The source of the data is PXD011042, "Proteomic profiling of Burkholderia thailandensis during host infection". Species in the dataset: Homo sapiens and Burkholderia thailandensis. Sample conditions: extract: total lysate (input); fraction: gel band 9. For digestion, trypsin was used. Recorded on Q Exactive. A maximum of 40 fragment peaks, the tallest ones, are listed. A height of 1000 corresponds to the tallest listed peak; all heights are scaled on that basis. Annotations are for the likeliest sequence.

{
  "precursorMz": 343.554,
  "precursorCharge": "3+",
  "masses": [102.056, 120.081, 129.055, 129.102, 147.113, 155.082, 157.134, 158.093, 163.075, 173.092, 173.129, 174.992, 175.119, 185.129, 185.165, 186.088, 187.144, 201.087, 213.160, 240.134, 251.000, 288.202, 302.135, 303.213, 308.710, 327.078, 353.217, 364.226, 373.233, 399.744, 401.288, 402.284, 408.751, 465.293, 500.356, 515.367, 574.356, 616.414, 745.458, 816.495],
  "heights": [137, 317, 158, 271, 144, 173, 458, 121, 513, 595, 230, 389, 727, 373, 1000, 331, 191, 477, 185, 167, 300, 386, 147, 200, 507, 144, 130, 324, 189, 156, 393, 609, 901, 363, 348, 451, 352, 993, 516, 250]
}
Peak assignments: 175.119 [y1 +R], 303.213 [y2 +K], 402.284 [y3 +V], 515.367 [y4 +L], 616.414 [y5 +T], 308.710 [y5++], 745.458 [y6 +E], 373.233 [y6++], 816.495 [y7 +A], 408.751 [y7++], 465.293 [y8++ +L], 213.160 [b2 +VL], 158.093 [y1-NH3], 364.226 [y6-H2O++], 399.744 [y7-H2O++], 185.165 [a2], 157.134 [internal-LA-CO], 173.092 [internal-AE-CO], 185.129 [internal-LA], 201.087 [internal-AE], 302.135 [internal-AET], 102.056 [immonium E]
First choice: VLAETLVKR
Chance of being right: 99%
Other contenders: none found
Elemental formula: C46H85N13O13; Calculated monoisotopic mass: 1027.6390 Da; From protein: Serine hydroxymethyltransferase 1 (glyA1, Q2SYS4); Precursor neutral mass: 1027.640 Da; Order not fixed by the main ion series: none